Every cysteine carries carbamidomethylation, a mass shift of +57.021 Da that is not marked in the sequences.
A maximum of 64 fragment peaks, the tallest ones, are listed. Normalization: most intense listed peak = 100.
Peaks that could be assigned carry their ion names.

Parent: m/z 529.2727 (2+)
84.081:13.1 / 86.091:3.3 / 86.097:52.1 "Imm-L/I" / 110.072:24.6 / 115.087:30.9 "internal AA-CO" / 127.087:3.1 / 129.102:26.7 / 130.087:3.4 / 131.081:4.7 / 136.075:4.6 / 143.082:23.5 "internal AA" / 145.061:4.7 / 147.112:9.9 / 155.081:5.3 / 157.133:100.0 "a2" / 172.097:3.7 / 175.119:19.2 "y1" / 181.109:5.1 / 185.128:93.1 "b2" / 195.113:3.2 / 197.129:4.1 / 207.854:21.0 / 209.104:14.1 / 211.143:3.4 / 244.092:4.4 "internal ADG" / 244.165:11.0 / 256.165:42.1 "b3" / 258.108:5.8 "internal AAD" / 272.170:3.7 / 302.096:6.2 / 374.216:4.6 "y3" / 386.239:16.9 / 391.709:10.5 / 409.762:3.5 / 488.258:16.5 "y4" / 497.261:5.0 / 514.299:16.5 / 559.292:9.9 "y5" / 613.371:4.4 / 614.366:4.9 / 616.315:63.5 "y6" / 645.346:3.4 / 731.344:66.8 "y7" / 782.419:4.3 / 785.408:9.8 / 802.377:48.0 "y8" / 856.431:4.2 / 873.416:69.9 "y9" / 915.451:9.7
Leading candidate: ALAADGANAQR, 99%
Theoretical neutral mass: 1056.5312 Da
Precursor error: -0.4 ppm
Explained intensity: 70%
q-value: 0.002
Species: Amycolatopsis mediterranei
Observed mass: 1056.531 Da
Order not shown by the fragments: A1-L2, A9-Q10

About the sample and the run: The sample was obtained from Amycolatopsis mediterranei S699. Recorded for this sample: material: cells. Digested with trypsin. The instrument in this experiment was Q Exactive.